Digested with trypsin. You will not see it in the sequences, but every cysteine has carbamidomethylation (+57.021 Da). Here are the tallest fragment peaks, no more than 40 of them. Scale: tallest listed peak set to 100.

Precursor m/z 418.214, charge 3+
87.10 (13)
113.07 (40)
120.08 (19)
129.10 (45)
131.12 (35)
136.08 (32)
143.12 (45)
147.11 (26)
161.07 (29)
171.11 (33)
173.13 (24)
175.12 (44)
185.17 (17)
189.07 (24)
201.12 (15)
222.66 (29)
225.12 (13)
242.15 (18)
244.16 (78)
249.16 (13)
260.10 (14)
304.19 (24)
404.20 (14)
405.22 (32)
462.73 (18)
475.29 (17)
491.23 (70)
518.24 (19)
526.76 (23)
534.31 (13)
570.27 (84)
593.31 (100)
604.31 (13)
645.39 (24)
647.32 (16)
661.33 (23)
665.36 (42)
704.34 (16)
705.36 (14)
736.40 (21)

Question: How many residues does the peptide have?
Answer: The peptide has 10 residues.

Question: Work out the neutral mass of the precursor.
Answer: Evaluating 3 × (m/z − 1.00728) gives 1251.620 Da.

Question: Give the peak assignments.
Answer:
136.08: Imm-Y
173.13: a2
175.12: y1
201.12: b2
222.66: y3^2+
304.19: y4^2+
405.22: y6^2+
462.73: y7^2+
518.24: y8-NH3^2+
526.76: y8^2+
570.27: y9^2+
705.36: y5-NH3

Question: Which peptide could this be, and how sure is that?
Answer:
1. LSQDSDYIRR | 99%